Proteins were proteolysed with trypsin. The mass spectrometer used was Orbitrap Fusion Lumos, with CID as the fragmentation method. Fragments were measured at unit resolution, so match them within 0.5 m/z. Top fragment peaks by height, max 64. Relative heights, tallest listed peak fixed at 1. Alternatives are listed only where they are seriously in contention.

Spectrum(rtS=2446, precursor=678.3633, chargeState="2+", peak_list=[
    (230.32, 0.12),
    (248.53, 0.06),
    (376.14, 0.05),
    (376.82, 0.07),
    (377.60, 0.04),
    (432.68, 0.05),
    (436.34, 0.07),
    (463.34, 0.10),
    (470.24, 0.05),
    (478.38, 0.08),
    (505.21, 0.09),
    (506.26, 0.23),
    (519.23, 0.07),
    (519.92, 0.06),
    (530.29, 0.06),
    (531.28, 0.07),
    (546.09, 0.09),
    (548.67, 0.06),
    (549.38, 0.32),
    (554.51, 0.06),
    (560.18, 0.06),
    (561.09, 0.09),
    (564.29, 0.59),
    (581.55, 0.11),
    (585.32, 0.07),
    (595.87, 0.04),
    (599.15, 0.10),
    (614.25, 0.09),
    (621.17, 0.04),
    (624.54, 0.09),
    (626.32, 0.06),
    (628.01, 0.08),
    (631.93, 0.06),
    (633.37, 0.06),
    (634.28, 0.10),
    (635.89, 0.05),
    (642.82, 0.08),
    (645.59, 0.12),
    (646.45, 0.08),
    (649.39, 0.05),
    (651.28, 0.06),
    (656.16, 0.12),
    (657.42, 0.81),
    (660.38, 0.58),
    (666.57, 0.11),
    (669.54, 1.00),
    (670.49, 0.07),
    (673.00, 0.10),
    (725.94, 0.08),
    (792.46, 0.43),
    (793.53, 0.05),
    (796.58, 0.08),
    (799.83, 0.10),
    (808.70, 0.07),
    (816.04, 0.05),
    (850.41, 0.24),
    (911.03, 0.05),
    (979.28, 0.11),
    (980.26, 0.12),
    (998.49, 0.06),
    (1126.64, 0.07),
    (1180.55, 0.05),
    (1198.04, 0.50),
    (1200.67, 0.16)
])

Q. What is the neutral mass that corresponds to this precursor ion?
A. It comes to 1354.712 Da, via (m/z − 1.00728) × 2.

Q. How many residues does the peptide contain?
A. 8 amino acid residues.

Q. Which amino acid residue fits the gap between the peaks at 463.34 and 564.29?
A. With a residue mass of 101.05, threonine (T) matches the gap of 100.95.

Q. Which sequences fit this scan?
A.
1) [+229.1629]-FEGNDTSK[+229.1629] [probable]

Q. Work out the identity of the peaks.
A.
376.14 → y1
463.34 → y2
478.38 → a2
506.26 → b2
564.29 → y3
649.39 → a4
660.38 → b4-NH3
669.54 → precursor-H2O++
792.46 → b5
850.41 → y6
979.28 → y7
980.26 → b7